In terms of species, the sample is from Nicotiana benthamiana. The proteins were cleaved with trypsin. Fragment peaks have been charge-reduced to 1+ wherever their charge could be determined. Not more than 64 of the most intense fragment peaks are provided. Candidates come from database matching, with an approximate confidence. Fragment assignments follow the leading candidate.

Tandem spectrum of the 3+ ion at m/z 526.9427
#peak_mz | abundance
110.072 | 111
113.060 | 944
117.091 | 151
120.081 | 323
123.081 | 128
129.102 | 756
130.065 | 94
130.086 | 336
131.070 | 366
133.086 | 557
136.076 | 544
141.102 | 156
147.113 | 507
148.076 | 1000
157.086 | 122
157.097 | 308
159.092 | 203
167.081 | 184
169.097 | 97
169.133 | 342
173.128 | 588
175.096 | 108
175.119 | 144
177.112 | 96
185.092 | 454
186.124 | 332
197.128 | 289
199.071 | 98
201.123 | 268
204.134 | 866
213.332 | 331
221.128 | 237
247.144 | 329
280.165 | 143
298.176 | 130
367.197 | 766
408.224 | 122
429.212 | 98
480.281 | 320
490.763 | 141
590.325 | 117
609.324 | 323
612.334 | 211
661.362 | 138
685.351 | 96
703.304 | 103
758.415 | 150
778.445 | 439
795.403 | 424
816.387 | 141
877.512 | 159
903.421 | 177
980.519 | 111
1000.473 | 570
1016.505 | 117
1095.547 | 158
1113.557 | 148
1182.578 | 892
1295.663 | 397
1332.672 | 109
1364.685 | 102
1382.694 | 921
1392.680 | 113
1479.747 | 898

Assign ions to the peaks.
y1-H2O at 129.102 | y1-NH3 at 130.086 | Y immonium at 136.076 | y1 at 147.113 | internal-PS-CO at 157.097 | W immonium at 159.092 | internal-PS-H2O at 167.081 | a2 at 169.133 | internal-SL-CO at 173.128 | internal-PS at 185.092 | y2-H2O at 186.124 | b2 at 197.128 | internal-SL at 201.123 | y2 at 204.134 | internal-PSL-H2O at 280.165 | internal-PSL at 298.176 | y3 at 367.197 | internal-WEI at 429.212 | y4 at 480.281 | y7(2+) at 490.763 | y5 at 609.324 | internal-PSLSDK[Carbamidomethyl] at 685.351 | y6 at 795.403 | y7 at 980.519 | y8 at 1095.547 | y9 at 1182.578 | y10 at 1295.663 | y11-H2O at 1364.685 | y11 at 1382.694 | y12 at 1479.747

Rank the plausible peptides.
* VPSLSDK[Carbamidomethyl]WEIYGK [good, 90%]

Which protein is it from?
Small ribosomal subunit protein uS14c (rps14, Q3C1I0, Nicotiana sylvestris), residues 34 to 46; the same sequence is also encoded elsewhere (other genes: 1).